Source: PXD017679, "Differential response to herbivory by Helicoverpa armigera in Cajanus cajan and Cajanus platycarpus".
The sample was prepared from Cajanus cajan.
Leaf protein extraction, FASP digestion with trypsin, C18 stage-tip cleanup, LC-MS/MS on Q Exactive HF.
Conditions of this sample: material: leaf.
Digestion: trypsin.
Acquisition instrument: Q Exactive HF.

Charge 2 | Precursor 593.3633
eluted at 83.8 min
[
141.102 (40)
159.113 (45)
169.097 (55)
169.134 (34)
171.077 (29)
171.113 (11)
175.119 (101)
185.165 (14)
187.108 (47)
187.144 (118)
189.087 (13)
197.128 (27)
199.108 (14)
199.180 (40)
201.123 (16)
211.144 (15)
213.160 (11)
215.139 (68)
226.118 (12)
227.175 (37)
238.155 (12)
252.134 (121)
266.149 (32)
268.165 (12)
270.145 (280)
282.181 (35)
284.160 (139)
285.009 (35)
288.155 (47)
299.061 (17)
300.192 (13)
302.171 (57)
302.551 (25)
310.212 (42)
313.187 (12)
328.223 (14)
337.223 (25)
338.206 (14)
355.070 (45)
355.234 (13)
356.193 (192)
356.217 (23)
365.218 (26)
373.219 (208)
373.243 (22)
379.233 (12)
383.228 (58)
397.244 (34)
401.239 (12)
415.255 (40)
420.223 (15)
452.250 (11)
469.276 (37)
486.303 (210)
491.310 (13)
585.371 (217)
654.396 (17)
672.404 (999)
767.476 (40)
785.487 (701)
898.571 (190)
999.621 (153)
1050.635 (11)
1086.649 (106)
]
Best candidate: VSTLLSVLPTR
Confidence: firm, 99%
Mods: none
Theoretical neutral mass: 1184.7129 Da
Precursor mass error: -0.7 ppm
Share of listed intensity explained: 89%
Bonds covered: 9 of 10
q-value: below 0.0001
Protein match: phosphoglucomutase (alpha-D-glucose-1,6-bisphosphate-dependent) (KK1_014387, A0A151SVY8)
Precursor neutral mass: 1184.712 Da
Peak annotations:
159.11: a2
169.10: b2-H2O
171.08: int(ST-H2O)
171.11: int(PT-CO)
175.12: y1
185.17: int(VL-CO)
187.11: b2
187.14: int(TL-CO)
189.09: int(ST)
197.13: int(TL-H2O)
199.11: int(PT)
199.18: int(LL-CO)
201.12: int(LS)
211.14: int(LP)
213.16: int(VL)
215.14: int(TL)
227.18: int(LL)
270.15: b3-H2O
282.18: int(LSV-H2O)
284.16: int(STL-H2O)
288.16: b3
300.19: int(LSV)
302.17: int(STL)
310.21: int(VLP)
328.22: int(TLL)
356.19: y3-NH3
373.22: y3
373.24: a4
383.23: b4-H2O
397.24: int(SVLP)
401.24: b4
415.26: int(STLL)
469.28: y4-NH3
486.30: y4
491.31: y9-H2O²⁺
585.37: y5
654.40: y6-H2O
672.40: y6
767.48: y7-H2O
785.49: y7
898.57: y8
999.62: y9
1086.65: y10